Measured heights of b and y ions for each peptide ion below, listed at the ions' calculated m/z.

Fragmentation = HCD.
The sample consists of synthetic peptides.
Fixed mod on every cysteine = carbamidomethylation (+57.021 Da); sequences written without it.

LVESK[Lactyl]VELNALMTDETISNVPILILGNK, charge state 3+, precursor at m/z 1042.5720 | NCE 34
867.566 : 100 [y8], 431.261 : 64 [y4], 318.177 : 45 [y3], 1155.626 : 40 [b10], 1167.710 : 39 [y11], 544.345 : 36 [y5], 213.160 : 35 [b2], 147.113 : 25 [y1],
657.429 : 24 [y6], 261.156 : 20 [y2], 857.461 : 19 [b7], 1280.794 : 17 [y12], 966.635 : 17 [y9], 629.350 : 15 [b5], 578.316 : 15 [b10^2+], 342.202 : 13 [b3],
1268.710 : 12 [b11], 1080.678 : 12 [y10], 728.419 : 11 [b6]

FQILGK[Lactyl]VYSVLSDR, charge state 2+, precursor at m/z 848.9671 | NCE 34
276.134 : 100 [b2], 1195.632 : 87 [y10], 1308.716 : 57 [y11], 938.494 : 36 [y8], 839.426 : 36 [y7], 1421.800 : 33 [y12], 389.218 : 26 [b3], 175.119 : 18 [y1],
1138.610 : 17 [y9], 676.362 : 14 [y6], 490.262 : 8 [y4], 377.178 : 7 [y3], 589.330 : 4 [y5], 502.302 : 2 [b4], 290.146 : 2 [y2], 759.440 : 2 [b6],
559.324 : 1 [b5], 858.508 : 1 [b7], 569.809 : 1 [y9^2+], 704.398 : 1 [b12^2+]

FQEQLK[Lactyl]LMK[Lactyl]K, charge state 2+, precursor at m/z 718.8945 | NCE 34
276.134 : 100 [b2], 1161.655 : 92 [y8], 347.229 : 75 [y2], 791.470 : 63 [y5], 478.269 : 63 [y3], 591.353 : 59 [y4], 904.554 : 54 [y6], 147.113 : 45 [y1],
405.177 : 30 [b3], 1032.612 : 26 [y7], 645.360 : 6 [y9^2+]

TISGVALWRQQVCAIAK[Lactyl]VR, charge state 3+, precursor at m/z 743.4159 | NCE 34
175.119 : 100 [y1], 359.193 : 97 [b4], 885.993 : 81 [y14^2+], 978.030 : 53 [b17^2+], 215.139 : 52 [b2], 984.562 : 28 [b9], 302.171 : 24 [b3], 458.261 : 22 [b5]